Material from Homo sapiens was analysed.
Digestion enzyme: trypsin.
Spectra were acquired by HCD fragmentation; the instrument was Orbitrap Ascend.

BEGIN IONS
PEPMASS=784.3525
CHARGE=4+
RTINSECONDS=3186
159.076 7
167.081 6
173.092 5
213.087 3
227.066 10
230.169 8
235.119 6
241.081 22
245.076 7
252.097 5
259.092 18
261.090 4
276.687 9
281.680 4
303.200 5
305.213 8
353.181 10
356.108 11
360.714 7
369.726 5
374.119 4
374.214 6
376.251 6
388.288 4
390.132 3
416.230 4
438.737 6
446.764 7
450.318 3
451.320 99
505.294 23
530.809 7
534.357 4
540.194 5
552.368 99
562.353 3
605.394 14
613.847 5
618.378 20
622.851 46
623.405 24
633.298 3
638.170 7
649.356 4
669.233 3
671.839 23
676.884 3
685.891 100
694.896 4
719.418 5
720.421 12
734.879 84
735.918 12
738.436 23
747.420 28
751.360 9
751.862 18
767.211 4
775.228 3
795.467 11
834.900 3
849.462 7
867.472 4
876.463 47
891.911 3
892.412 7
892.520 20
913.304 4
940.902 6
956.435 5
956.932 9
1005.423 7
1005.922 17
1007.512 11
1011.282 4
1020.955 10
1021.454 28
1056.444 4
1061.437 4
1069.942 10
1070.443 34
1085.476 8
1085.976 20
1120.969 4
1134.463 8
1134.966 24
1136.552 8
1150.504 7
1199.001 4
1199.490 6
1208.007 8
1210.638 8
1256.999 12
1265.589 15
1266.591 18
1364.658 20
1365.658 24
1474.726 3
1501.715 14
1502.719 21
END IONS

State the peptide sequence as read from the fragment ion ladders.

For precursor m/z 784.3525 and charge 4+: neutral mass 3133.381 Da.

y series (read from the C-terminus; start 19.018, water plus a proton):
y1 451.320: +432.302 = K(+304.21)
y2 552.368: +101.048 = T
y3 623.405: +71.037 = A
y4 738.436: +115.031 = D
y5 867.472: +129.036 = E
MH+ exceeds the last y ion by 2266.92, corresponding to an unassigned stretch

The b series goes from the N-terminus, and its starting value is a proton (1.007):
b1 376.251: +375.244 = A with the terminal +304.21
b2 505.294: +129.043 = E
b3 618.378: +113.084 = L/I
b4 747.420: +129.042 = E
b5 876.463: +129.043 = E
b6 1007.512: +131.049 = M
b7 1136.552: +129.040 = E
b8 1265.589: +129.037 = E
b9 1364.658: +99.069 = V
b10 1501.715: +137.057 = H

Between the cleavages of b 1501.715 and y 867.472, by the precursor mass: 766.21 = an unassigned stretch

Sequence with mass gaps: [TMTpro]-AELEEMEEVH[766.21]EDATK[TMTpro]. L stands for leucine or isoleucine, which have the same mass.

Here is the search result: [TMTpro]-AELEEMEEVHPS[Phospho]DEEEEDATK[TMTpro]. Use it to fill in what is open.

PS[Phospho]DEEE accounts for the 766.21 gap (calc. 766.206).
Whole peptide: calculated 3133.382 Da, measured 3133.381.

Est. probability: 99%
Peak labels: y1 at 451.32, y2 at 552.37, y2²⁺ at 276.69, y3 at 623.41, y4 at 738.44, y5 at 867.47, b1 at 376.25, b2 at 505.29, b3 at 618.38, b4 at 747.42, b5 at 876.46, b6 at 1007.51, b7 at 1136.55, b8 at 1265.59, b9 at 1364.66, b10 at 1501.72, b10²⁺ at 751.36, b13²⁺ at 940.90, b14²⁺ at 1005.42, b15²⁺ at 1069.94, b16²⁺ at 1134.46, y2-H2O at 534.36, y3-H2O at 605.39, y3-H2O²⁺ at 303.20, y4-H2O at 720.42, y4-H2O²⁺ at 360.71, y5-H2O at 849.46, y16-H2O²⁺ at 1120.97, b13-H3PO4²⁺ at 891.91, b14-H3PO4²⁺ at 956.44, b15-H3PO4²⁺ at 1020.96, b16-H3PO4²⁺ at 1085.48, internal-AT at 173.09, internal-DE-H2O at 227.07, internal-HP at 235.12, internal-EE-H2O at 241.08, internal-DE at 245.08, internal-EE at 259.09, internal-EM at 261.09, internal-DEE-H2O at 356.11, internal-DEE at 374.12, internal-EEM at 390.13, internal-PS[Phospho]DEE at 638.17, internal-PS[Phospho]DEEE at 767.21, cleaved tag at 305.21, b14-H3PO4²⁺ M+1 at 956.93, b14²⁺ M+1 at 1005.92, b16-H3PO4²⁺ M+1 at 1085.98, b8 M+1 at 1266.59, b9 M+1 at 1365.66, b10 M+1 at 1502.72